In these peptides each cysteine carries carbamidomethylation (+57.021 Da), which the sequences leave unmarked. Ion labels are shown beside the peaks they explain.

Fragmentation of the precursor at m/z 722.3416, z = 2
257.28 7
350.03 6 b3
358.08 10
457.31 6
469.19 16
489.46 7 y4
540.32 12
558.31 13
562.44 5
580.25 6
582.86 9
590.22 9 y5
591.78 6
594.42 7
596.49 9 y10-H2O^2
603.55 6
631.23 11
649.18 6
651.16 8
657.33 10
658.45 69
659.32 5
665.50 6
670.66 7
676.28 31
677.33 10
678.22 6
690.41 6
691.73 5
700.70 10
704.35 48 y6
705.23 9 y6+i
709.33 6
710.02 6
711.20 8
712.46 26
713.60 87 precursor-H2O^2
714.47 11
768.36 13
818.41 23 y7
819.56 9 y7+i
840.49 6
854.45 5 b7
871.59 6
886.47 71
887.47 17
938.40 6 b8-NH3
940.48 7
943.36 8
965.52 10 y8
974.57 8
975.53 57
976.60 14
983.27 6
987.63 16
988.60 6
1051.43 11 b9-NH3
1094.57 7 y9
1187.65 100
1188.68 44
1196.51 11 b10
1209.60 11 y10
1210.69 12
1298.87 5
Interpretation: AYDEFNNTLQTK, secure
Modifications: none | Formula: C63H94N16O23 | Calculated monoisotopic mass: 1442.6678 Da | Intensity explained: 26% | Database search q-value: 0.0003 | From protein: ATP synthase subunit d, mitochondrial (KP509_35G012400, A0A8T2QER5) | Organism: Ceratopteris richardii | Observed mass: 1442.669 Da

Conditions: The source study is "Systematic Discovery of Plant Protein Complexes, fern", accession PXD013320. organism=Ceratopteris richardii. Sample details: run type: fraction series; material: frond extract; extract: native extract, size exclusion chromatography. Digestion was done with trypsin. The spectra were recorded on Orbitrap Fusion. MS2 resolution: low (0.5 m/z tolerance).